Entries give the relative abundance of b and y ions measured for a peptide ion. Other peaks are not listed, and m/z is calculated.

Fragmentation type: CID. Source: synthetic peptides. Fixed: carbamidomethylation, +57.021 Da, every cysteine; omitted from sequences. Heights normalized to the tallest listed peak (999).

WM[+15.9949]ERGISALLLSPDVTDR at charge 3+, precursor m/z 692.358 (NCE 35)
ion 290.146: 10 <y2>, ion 303.148: 1 <y5++>, ion 310.136: 2 <b4++>
ion 334.122: 9 <b2>, ion 351.674: 95 <y6++>, ion 391.194: 35 <y3>
ion 395.189: 60 <b6++>, ion 395.190: 60 <y7++>, ion 438.705: 14 <b7++>
ion 451.733: 33 <y8++>, ion 463.165: 9 <b3>, ion 474.224: 47 <b8++>
ion 490.262: 90 <y4>, ion 508.275: 42 <y9++>, ion 530.766: 345 <b9++>
ion 564.817: 70 <y10++>, ion 587.308: 557 <b10++>, ion 600.335: 34 <y11++>
ion 605.289: 75 <y5>, ion 619.266: 37 <b4>, ion 643.850: 887 <b11++>
ion 643.851: 887 <y12++>, ion 676.287: 14 <b5>, ion 687.366: 2 <b12++>
ion 700.393: 6 <y13++>, ion 702.342: 896 <y6>, ion 735.892: 13 <b13++>
ion 789.371: 999 <b6>, ion 789.374: 999 <y7>, ion 793.406: 21 <b14++>
ion 806.954: 9 <y15++>, ion 842.940: 24 <b15++>, ion 871.476: 14 <y16++>
ion 876.403: 39 <b7>, ion 893.464: 23 <b16++>, ion 902.458: 447 <y8>
ion 944.993: 7 <y17++>, ion 947.440: 35 <b8>, ion 950.977: 34 <b17++>
ion 1015.542: 82 <y9>, ion 1060.524: 92 <b9>, ion 1128.626: 8 <y10>
ion 1173.609: 88 <b10>, ion 1199.663: 2 <y11>, ion 1286.693: 19 <b11>
ion 1286.695: 19 <y12>, ion 1373.725: 19 <b12>, ion 1456.801: 1 <y14>

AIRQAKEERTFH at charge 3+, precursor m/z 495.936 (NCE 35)
ion 152.076: 1 <y2++>, ion 156.077: 222 <y1>, ion 171.118: 1 <b3++>
ion 185.128: 12 <b2>, ion 235.148: 3 <b4++>, ion 270.666: 3 <b5++>
ion 280.651: 88 <y4++>, ion 303.145: 34 <y2>, ion 334.714: 43 <b6++>
ion 341.230: 55 <b3>, ion 345.172: 608 <y5++>, ion 399.235: 181 <b7++>
ion 404.193: 43 <y3>, ion 463.756: 46 <b8++>, ion 469.288: 110 <b4>
ion 473.741: 52 <y7++>, ion 509.259: 24 <y8++>, ion 540.325: 227 <b5>
ion 541.807: 132 <b9++>, ion 560.294: 64 <y4>, ion 573.289: 30 <y9++>
ion 592.331: 91 <b10++>, ion 665.865: 999 <b11++>, ion 668.420: 218 <b6>
ion 689.337: 179 <y5>, ion 707.881: 23 <y11++>, ion 797.463: 274 <b7>
ion 818.379: 249 <y6>, ion 926.505: 39 <b8>, ion 946.474: 19 <y7>
ion 1017.511: 3 <y8>, ion 1082.607: 1 <b9>, ion 1145.570: 1 <y9>
ion 1183.654: 1 <b10>

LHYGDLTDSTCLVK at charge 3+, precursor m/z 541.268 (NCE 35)
ion 207.610: 1 <b3++>, ion 236.121: 1 <b4++>, ion 246.181: 83 <y2>
ion 251.150: 63 <b2>, ion 260.152: 4 <y4++>, ion 310.675: 15 <y5++>
ion 350.177: 46 <b6++>, ion 354.191: 68 <y6++>, ion 359.265: 31 <y3>
ion 400.701: 461 <b7++>, ion 411.705: 166 <y7++>, ion 414.214: 15 <b3>
ion 458.214: 302 <b8++>, ion 462.229: 122 <y8++>, ion 471.235: 5 <b4>
ion 501.730: 241 <b9++>, ion 518.771: 18 <y9++>, ion 519.296: 150 <y4>
ion 552.254: 35 <b10++>, ion 576.284: 3 <y10++>, ion 586.262: 54 <b5>
ion 604.795: 4 <y11++>, ion 620.344: 169 <y5>, ion 632.269: 51 <b11++>
ion 686.327: 22 <y12++>, ion 688.811: 238 <b12++>, ion 699.346: 247 <b6>
ion 707.376: 325 <y6>, ion 738.345: 999 <b13++>, ion 754.856: 5 <y13++>
ion 800.394: 152 <b7>, ion 822.403: 408 <y7>, ion 915.421: 38 <b8>
ion 923.450: 27 <y8>, ion 1002.453: 9 <b9>, ion 1036.534: 1 <y9>
ion 1103.500: 1 <b10>, ion 1208.583: 1 <y11>, ion 1263.531: 1 <b11>
ion 1376.615: 1 <b12>

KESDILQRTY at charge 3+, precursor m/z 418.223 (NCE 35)
ion 173.092: 4 <b3++>, ion 182.081: 105 <y1>, ion 220.119: 2 <y3++>
ion 258.145: 4 <b2>, ion 283.129: 34 <y2>, ion 284.148: 164 <y4++>
ion 287.148: 35 <b5++>, ion 340.690: 314 <y5++>, ion 343.690: 590 <b6++>
ion 345.177: 27 <b3>, ion 397.232: 25 <y6++>, ion 407.719: 150 <b7++>
ion 439.230: 187 <y3>, ion 454.745: 7 <y7++>, ion 460.204: 99 <b4>
ion 485.769: 94 <b8++>, ion 498.261: 11 <y8++>, ion 536.293: 195 <b9++>
ion 562.783: 10 <y9++>, ion 567.289: 999 <y4>, ion 573.288: 829 <b5>
ion 680.373: 77 <y5>, ion 686.372: 99 <b6>, ion 793.457: 1 <y6>

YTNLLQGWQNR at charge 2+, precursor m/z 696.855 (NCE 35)
ion 265.118: 32 <b2>, ion 289.162: 69 <y2>, ion 379.161: 103 <b3>
ion 417.220: 223 <y3>, ion 451.236: 13 <y7++>, ion 492.245: 196 <b4>
ion 564.799: 152 <y9++>, ion 603.300: 238 <y4>, ion 605.329: 297 <b5>
ion 615.323: 46 <y10++>, ion 660.321: 999 <y5>, ion 733.388: 272 <b6>
ion 788.380: 774 <y6>, ion 790.409: 80 <b7>, ion 901.464: 535 <y7>
ion 976.489: 102 <b8>, ion 1014.548: 79 <y8>, ion 1104.547: 66 <b9>
ion 1128.591: 75 <y9>, ion 1218.590: 37 <b10>, ion 1229.639: 4 <y10>